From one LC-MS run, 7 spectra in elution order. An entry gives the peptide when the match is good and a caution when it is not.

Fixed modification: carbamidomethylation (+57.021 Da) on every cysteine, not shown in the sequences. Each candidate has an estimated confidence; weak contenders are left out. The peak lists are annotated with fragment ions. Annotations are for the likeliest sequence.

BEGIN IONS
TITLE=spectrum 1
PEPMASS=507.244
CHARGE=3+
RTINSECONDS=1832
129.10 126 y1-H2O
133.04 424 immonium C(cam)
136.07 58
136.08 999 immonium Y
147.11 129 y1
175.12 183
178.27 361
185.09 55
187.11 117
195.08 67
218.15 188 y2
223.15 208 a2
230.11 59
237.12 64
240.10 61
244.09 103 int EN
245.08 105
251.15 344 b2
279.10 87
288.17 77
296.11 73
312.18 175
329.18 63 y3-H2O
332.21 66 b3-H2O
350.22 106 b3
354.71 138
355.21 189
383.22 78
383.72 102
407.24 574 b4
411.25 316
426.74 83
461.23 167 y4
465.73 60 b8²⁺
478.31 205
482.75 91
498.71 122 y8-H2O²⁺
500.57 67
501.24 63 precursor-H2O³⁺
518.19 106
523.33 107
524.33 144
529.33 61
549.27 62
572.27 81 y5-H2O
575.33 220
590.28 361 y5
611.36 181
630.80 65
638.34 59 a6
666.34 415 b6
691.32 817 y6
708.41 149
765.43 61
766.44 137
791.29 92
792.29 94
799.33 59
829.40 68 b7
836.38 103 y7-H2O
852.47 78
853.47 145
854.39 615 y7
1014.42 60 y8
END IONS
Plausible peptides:
#1 HLVGVCYTENEAK - 99%
Cleavages seen: 10 of 12
Looks chimeric with: QEYDESGPSIVHR/3 at m/z 506.24, with y1 175.12, y2 312.18, y3 411.25, y4 524.33, y5 611.36, y6 708.41, y7 765.43, y8 852.47

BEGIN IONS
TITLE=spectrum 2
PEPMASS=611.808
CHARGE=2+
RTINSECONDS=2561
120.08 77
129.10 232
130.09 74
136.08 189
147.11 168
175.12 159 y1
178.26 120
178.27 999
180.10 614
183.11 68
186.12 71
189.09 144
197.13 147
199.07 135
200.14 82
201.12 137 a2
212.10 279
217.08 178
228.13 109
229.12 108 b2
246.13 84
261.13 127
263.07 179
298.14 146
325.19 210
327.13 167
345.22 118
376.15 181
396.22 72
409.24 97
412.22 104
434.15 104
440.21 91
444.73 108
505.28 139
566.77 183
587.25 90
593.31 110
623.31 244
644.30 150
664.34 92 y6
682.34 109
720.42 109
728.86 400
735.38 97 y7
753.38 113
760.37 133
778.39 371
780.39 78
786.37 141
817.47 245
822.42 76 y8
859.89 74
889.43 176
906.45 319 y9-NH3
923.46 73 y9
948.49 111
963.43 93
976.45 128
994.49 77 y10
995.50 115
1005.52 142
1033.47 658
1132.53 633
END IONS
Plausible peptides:
#1 IDATSASMLASR - 90%
#2 DTVQCLCVVK as its M+1 isotope - 5%
Cleavages seen: 6 of 11
Looks chimeric with: IM(ox)DPNIVGSEHYDVAR/3 at m/z 611.29, with b2 261.13, y3 345.22, b3 376.15, b5 587.25, y5 623.31, y6 760.37, y8 976.45, y9 1033.47, y10 1132.53

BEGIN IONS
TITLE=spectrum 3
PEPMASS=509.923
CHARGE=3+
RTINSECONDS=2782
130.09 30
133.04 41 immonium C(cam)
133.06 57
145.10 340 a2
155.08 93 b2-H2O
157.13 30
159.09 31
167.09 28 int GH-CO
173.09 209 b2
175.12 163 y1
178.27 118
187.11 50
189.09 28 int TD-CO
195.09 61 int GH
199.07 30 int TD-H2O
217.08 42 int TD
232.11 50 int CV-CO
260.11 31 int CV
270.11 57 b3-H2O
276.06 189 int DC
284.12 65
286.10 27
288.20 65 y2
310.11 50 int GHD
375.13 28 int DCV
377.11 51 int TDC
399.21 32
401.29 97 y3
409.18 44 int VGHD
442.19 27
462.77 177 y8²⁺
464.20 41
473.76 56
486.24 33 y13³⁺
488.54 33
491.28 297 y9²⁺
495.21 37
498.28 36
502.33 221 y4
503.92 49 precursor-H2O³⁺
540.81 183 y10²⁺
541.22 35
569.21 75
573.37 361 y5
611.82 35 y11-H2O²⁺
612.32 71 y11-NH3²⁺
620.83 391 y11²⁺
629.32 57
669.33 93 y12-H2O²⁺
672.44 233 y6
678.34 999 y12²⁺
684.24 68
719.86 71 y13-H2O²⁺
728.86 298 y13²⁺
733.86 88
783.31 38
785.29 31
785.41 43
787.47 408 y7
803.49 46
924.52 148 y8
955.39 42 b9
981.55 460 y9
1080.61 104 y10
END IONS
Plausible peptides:
#1 ATDCVGHDVATLLR - 99%
Cleavages seen: 13 of 13

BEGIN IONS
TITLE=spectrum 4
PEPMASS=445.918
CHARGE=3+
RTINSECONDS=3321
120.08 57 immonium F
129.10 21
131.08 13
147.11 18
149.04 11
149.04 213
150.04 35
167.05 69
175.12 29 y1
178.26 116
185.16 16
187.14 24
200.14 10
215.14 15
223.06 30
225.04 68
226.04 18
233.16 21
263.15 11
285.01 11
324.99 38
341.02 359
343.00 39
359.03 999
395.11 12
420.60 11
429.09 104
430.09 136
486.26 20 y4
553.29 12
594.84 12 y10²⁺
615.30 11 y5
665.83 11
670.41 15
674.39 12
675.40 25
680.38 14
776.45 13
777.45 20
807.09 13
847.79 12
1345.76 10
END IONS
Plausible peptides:
#1 FPILHLEPVDR - 90%
Cleavages seen: 4 of 10

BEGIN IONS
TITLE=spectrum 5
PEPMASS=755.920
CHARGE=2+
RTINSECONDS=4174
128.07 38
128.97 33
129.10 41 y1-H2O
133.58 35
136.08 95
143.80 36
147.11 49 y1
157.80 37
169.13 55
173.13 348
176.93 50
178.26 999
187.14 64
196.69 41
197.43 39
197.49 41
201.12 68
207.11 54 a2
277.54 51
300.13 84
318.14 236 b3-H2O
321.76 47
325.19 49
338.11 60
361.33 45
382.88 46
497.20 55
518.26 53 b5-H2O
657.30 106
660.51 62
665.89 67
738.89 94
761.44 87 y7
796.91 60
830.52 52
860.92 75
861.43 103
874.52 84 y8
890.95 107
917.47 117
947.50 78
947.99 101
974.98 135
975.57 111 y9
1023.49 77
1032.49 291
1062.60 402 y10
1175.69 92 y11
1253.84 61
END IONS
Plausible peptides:
#1 FSTISTLSDISVLK - 90%
Cleavages seen: 6 of 13

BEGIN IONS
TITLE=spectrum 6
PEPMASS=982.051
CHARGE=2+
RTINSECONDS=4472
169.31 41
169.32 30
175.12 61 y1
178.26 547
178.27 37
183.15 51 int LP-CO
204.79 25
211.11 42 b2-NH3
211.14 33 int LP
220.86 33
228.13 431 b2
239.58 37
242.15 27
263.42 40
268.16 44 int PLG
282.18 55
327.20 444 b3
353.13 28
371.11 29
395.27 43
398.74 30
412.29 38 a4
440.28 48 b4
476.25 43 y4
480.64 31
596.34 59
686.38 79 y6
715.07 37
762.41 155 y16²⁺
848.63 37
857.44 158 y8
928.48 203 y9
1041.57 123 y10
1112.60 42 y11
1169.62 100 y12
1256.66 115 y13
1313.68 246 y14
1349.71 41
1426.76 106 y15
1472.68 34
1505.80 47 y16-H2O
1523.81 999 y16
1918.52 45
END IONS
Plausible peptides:
#1 INVLPLGSGAIAGNPLSVDR - 99%
Cleavages seen: 14 of 19

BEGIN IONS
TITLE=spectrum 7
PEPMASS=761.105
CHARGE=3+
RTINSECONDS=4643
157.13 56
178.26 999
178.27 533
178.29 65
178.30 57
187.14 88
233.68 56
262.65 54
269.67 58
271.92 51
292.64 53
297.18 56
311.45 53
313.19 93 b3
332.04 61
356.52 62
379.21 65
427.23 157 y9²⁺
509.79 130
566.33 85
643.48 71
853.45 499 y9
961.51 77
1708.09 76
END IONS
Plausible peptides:
#1 QALPPAQAGALLLALPPASPSAAR - 60%
#2 something unlisted - 40%

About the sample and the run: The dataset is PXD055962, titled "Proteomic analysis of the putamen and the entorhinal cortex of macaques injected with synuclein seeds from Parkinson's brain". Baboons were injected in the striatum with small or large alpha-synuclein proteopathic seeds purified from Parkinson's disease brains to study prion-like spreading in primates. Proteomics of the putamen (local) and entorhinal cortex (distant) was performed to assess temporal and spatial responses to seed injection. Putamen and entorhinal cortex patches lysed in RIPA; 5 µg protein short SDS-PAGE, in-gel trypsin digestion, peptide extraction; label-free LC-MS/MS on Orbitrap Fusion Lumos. Digestion protease: trypsin. Measured on Orbitrap Fusion Lumos (HCD).